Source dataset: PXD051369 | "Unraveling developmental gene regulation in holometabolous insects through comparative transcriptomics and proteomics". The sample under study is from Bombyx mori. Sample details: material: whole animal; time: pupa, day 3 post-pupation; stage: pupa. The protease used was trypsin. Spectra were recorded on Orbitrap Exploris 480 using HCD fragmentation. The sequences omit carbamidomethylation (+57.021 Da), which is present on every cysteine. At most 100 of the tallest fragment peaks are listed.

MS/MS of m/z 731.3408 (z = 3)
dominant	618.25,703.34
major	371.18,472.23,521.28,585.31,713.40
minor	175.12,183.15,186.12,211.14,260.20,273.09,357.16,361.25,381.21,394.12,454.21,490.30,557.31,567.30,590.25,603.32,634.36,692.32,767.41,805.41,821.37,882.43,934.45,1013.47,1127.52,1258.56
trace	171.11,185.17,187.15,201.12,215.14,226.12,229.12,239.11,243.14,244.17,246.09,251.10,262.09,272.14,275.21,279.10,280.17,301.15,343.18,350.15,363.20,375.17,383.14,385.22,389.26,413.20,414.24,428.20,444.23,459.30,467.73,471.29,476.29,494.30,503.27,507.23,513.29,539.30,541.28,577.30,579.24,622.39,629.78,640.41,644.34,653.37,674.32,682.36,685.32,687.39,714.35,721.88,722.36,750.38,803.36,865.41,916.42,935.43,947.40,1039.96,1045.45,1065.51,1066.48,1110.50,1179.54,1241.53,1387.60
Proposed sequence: IGKDYDIEMNMDNYTNKK
Confidence: very high
Mods: none
Formula: C93H146N24O33S2
Theoretical neutral mass: 2190.9926 Da
Share of listed intensity explained: 21%
Residues the ladder does not order: T15-N16
Labelled peaks: y7 (882.43), b6 (692.32), y9 (1127.52), b8 (934.45), y8 (1013.47), y6 (767.41), b7 (805.41), y4 (490.30), internal-DYD (394.12), y10 (1258.56), y9-NH3 (1110.50), b4 (414.24), y5 (653.37), y11 (1387.60), y10-NH3 (1241.53), y17++ (1039.96), y2 (275.21), y15++ (947.40), y8++ (507.23), y7-NH3 (865.41), b9 (1065.51), b6-H2O (674.32), y10++ (629.78), y6-NH3 (750.38), b10 (1179.54), internal-GKD (301.15), b8++ (467.73), b5 (577.30), b2 (171.11)